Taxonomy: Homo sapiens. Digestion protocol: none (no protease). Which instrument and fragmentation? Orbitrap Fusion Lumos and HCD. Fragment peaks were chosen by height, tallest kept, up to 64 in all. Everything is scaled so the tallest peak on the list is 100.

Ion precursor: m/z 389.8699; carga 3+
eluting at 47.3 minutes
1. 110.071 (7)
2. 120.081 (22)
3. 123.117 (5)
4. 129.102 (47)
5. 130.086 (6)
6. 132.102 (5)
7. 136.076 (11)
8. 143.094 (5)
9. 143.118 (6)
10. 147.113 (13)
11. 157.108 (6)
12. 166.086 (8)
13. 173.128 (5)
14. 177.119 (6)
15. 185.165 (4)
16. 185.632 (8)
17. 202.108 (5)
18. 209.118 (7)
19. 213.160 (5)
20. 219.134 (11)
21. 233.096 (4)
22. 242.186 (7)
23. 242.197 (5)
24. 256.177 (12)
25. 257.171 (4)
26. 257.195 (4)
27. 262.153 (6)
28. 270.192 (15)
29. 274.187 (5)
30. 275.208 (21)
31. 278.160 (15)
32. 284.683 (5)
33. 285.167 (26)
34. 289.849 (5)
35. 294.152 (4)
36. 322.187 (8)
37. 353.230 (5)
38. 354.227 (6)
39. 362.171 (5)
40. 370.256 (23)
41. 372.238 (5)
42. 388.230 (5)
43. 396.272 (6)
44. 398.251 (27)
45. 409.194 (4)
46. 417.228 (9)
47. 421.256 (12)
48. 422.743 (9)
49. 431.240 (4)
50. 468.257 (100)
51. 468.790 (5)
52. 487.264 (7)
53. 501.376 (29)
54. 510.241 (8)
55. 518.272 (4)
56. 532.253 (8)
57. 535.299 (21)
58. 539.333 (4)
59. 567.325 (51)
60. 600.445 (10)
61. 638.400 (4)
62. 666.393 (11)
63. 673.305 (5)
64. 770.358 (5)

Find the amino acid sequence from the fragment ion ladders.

At charge 3+, a precursor m/z of 389.8699 gives a neutral mass of 1166.588 Da.

The y series is read from the C-terminus and starts from water plus a proton (19.018):
y1 166.086: +147.068 = F
y2 322.187: +156.101 = R
y3 421.256: +99.069 = V
y4 535.299: +114.043 = N
What remains between the final y ion and the whole peptide (MH+)? 632.30 = a stretch of undetermined residues

From the N-terminus, the b series, with one proton (1.007) as its origin:
b2 270.192: +269.185 = a gap (could be L/I + R, in either order)
b3 417.228: +147.036 = M(+15.99)
b4 532.253: +115.025 = D

Between the cleavages of b 532.253 and y 535.299, by the precursor mass: 101.05 = T

Putting the steps together: (269.185 Da)M[+15.9949]DTNVRF. This is not a full sequence.

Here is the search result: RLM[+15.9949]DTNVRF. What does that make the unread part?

The gap of 269.185 is RL, calculated 269.185.
The whole peptide comes to 1166.587 Da, against 1166.588 measured.

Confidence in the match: secure
Identified fragments: 120.08 is imm. F; 535.30 is y4; 270.19 is b2; 421.26 is y3; 417.23 is b3; 322.19 is y2; 166.09 is y1; 532.25 is b4; 209.12 is b3²⁺; 242.20 is a2; 518.27 is y4-NH3
Likely also present: RVPDVVLIKK, charge 3, m/z 389.59; its peaks: 147.11 is y1; 256.18 is b2; 275.21 is y2; 353.23 is b3; 468.26 is b4; 501.38 is y4; 567.33 is b5; 600.45 is y5; 666.39 is b6